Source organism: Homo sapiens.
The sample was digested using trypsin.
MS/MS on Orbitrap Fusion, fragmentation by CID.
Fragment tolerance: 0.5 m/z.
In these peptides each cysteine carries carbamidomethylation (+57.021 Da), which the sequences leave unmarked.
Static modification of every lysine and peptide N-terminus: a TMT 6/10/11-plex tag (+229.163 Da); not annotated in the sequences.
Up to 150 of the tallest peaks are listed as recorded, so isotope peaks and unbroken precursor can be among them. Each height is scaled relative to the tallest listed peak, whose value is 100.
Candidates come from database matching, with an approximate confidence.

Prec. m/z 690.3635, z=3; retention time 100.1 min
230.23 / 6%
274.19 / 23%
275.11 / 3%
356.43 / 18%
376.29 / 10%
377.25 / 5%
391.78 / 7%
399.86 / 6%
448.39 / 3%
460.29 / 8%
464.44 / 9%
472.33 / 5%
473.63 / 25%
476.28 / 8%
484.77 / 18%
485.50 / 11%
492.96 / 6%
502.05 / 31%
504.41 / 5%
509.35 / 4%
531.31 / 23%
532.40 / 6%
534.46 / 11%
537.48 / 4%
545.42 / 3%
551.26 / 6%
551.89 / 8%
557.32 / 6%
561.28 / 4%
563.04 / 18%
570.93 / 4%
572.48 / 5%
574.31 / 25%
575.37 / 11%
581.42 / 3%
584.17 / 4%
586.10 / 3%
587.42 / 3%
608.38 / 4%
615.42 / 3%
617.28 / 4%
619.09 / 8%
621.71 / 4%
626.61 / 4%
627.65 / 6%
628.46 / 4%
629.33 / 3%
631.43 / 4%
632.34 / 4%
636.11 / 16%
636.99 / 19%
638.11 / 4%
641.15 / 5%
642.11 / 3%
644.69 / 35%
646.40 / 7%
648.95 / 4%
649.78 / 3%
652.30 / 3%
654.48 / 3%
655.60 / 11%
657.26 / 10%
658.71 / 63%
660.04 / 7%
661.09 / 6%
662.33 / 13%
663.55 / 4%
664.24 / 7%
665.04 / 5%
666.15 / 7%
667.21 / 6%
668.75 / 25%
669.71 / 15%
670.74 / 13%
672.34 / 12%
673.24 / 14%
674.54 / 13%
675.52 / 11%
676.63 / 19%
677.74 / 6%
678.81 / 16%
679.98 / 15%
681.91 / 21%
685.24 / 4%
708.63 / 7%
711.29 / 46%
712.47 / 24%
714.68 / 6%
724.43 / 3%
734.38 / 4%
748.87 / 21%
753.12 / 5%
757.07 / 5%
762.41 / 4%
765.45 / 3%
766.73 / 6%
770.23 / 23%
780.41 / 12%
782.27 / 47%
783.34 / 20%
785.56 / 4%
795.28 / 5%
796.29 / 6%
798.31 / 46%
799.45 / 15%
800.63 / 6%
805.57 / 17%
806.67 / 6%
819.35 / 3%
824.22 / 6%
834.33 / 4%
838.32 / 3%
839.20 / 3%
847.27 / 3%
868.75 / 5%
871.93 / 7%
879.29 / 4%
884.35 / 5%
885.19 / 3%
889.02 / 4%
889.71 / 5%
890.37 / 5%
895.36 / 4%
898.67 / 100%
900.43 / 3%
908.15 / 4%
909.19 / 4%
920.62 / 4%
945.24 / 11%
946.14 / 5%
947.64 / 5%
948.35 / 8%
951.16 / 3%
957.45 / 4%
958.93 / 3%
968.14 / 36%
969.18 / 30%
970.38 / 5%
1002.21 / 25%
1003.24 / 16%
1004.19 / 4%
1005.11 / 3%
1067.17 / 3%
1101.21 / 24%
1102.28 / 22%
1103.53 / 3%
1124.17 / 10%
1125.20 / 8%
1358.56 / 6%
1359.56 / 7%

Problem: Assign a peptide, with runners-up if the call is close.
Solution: ATEPGLFGVWAHNGEVR [0.99]

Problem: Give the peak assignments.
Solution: [(274.19, "y2"), (356.43, "y9+++ or y6++"), (460.29, "y4"), (484.77, "y8++"), (502.05, "b8++"), (531.31, "b3"), (532.40, "b3 isotope"), (534.46, "y9++"), (563.04, "y10++"), (574.31, "y5"), (575.37, "y5 isotope"), (636.11, "y11++"), (644.69, "b10++"), (657.26, "a5"), (685.24, "b5"), (711.29, "y6"), (712.47, "y6 isotope"), (748.87, "b12++"), (770.23, "y14++ or a6"), (780.41, "b6-H2O"), (782.27, "y7"), (783.34, "y7 isotope"), (798.31, "b6"), (799.45, "b6 isotope"), (805.57, "b13++"), (898.67, "b15++"), (945.24, "b7"), (946.14, "b7 isotope"), (948.35, "b16++"), (968.14, "y8"), (1358.56, "b11")]

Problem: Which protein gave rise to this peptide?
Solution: Protocadherin beta-15 (PCDHB15, Q9Y5E8), residues 609 to 625; it is shared, with other genes numbering 11.

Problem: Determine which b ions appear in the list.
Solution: b3, b5, b6, b7, b8, b10, b11, b12, b13, b15 and b16.

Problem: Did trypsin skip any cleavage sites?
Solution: None were missed.